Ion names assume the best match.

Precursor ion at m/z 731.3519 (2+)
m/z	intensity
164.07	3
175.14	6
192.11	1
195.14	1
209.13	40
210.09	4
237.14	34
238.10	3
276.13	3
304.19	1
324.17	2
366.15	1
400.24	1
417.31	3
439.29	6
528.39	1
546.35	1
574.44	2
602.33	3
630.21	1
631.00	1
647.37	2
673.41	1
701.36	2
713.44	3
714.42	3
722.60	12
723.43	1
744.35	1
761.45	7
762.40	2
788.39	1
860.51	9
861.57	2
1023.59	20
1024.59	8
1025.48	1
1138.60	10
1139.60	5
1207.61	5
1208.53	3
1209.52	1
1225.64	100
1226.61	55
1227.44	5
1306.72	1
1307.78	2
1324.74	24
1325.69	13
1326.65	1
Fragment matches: y10 (1225.64); y10 isotope (1226.61); a2 (209.13); b2 (237.14); y11 (1324.74); y8 (1023.59); y11 isotope (1325.69); precursor-H2O++ (722.60); y9 (1138.60); y7 (860.51); y8 isotope (1024.59); y6 (761.45); b4 (439.29); y1 (175.14); y10-H2O (1207.61); y9 isotope (1139.60); y3 (417.31); b5 (602.33); y7 isotope (861.57); b3 (324.17); a5 (574.44); y5 (647.37); b6 (701.36); y6 isotope (762.40); y11-H2O (1306.72); y4 (546.35); y2 (304.19)
Peptide: HVSDYVNTELER
Estimated confidence: 0.99
Molecular formula: C62H96N18O23
Observed mass: 1460.689 Da

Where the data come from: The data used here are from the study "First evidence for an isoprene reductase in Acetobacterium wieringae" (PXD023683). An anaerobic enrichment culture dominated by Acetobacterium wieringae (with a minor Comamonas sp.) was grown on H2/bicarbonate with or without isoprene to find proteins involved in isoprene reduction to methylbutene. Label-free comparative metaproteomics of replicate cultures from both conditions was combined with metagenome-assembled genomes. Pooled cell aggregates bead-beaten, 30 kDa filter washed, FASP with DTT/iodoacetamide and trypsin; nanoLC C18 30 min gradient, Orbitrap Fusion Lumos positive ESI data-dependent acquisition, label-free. The sample was digested using trypsin. MS instrument: Orbitrap Fusion Lumos | fragmentation: HCD. Fragment masses are of low resolution, good to about 0.5 m/z.